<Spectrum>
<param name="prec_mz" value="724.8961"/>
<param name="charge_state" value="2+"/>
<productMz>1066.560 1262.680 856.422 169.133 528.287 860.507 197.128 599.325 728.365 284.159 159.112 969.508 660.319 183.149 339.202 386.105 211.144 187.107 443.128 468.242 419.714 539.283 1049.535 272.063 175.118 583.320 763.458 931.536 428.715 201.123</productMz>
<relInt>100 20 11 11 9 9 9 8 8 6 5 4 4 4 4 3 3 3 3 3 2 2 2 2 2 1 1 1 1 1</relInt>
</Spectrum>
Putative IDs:
  SVPVPLQEAPQQR: 99%
PTMs: none
Molecular formula: C63H105N19O20
Theoretical neutral mass: 1447.7783 Da
Share of listed intensity explained: 90%
Backbone bonds with an ion: 9 of 12
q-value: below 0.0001
Source protein: SH3 and PX domain-containing protein 2B (SH3PXD2B, A1X283)
Organism: Homo sapiens
Measured neutral mass: 1447.778 Da
Peak annotations:
- 175.118: y1 +R
- 528.287: y4 +PQQ
- 599.325: y5 +A
- 728.365: y6 +E
- 856.422: y7 +Q
- 428.715: y7++
- 969.508: y8 +L
- 1066.560: y9 +P
- 583.320: y10++ +V
- 1262.680: y11 +P
- 187.107: b2 +SV
- 284.159: b3 +P
- 419.714: y7-H2O++
- 1049.535: y9-NH3
- 159.112: a2
- 169.133: internal VP-CO
- 183.149: internal PL-CO
- 197.128: internal VP
- 211.144: internal PL
- 339.202: internal PLQ
- 468.242: internal PLQE
- 539.283: internal PLQEA

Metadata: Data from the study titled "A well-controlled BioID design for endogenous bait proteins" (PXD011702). Sample from Homo sapiens. The proteins underwent trypsin digestion. Which instrument? Q Exactive. Processing: isotope clusters collapsed and converted to charge 1; other peaks left as measured.